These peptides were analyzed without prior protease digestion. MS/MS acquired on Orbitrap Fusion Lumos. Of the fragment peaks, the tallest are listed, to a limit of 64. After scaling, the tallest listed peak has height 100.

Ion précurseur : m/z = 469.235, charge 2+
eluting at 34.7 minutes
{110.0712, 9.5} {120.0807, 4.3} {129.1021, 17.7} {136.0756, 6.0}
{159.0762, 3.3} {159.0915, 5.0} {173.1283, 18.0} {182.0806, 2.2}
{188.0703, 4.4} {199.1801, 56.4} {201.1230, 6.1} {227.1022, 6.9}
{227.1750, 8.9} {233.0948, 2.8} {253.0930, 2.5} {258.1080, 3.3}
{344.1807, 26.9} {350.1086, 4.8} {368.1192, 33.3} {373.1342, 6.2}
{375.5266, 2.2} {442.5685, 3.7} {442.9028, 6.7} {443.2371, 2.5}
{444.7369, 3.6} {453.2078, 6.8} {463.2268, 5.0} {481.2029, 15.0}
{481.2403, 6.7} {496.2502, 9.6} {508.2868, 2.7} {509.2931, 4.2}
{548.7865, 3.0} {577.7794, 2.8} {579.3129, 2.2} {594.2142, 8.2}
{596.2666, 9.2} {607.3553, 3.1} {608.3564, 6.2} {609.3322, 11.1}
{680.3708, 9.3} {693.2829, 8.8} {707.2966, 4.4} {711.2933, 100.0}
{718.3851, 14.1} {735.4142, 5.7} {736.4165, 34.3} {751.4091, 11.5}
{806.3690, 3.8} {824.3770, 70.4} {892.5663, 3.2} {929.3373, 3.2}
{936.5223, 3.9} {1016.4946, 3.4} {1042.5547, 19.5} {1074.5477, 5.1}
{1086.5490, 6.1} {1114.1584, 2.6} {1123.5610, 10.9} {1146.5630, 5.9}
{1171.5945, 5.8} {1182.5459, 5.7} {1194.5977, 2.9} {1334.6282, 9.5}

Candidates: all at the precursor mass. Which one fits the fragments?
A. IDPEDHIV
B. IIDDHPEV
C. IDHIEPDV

B, sequence IIDDHPEV. In terms of matched b and y ions, the counts are 2 for A, 6 for B and 1 for C.

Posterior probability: 99%
Marked peaks: Imm-H = 110.0712 | a2 = 199.1801 | int(PE) = 227.1022 | b2 = 227.1750 | int(DH) = 253.0930 | y3 = 344.1807 | int(DDH) = 368.1192 | y4-H2O = 463.2268 | int(IDDH) = 481.2029 | y4 = 481.2403 | y5 = 596.2666 | y6-H2O = 693.2829 | y6 = 711.2933 | y7-H2O = 806.3690 | y7 = 824.3770